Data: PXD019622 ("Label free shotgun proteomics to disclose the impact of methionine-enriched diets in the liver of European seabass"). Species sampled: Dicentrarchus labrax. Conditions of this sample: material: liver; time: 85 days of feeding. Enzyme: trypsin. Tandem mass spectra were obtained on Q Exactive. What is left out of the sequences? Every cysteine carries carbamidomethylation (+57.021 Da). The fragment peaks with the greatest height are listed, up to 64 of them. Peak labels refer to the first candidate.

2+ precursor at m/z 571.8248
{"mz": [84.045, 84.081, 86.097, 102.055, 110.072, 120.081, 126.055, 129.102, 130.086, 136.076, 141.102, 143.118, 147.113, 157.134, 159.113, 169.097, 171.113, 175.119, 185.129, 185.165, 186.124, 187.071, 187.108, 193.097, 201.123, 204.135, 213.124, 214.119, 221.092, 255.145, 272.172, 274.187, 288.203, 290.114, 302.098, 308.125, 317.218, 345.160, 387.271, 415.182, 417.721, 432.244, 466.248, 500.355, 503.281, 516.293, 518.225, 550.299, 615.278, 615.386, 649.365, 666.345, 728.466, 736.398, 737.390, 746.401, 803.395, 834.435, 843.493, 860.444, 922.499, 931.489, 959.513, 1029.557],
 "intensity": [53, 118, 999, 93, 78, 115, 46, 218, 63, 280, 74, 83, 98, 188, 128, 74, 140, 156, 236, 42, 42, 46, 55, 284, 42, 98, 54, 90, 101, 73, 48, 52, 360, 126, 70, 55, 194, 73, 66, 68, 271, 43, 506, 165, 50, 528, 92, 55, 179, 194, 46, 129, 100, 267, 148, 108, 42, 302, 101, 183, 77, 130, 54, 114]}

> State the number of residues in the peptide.
The peptide is 10 residues long.

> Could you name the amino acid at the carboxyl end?
Arginine (R)

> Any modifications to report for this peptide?
No, none to report.

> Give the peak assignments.
- 175.119: y1 +R
- 274.187: y2 +V
- 387.271: y3 +I
- 500.355: y4 +L
- 615.386: y5 +D
- 728.466: y6 +I
- 843.493: y7 +D
- 1029.557: y9 +GE
- 171.113: b2 +LG
- 415.182: b4 +ED
- 143.118: a2
- 302.098: GED internal
- 84.045: imm(E-18)
- 86.097: imm(L/I)
- 102.055: imm(E)

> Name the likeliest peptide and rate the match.
LGEDIDLIVR
ID confidence: 99%

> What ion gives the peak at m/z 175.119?
The ion y1 gives the peak at m/z 175.119; it corresponds to the last residue (R), charge 1+.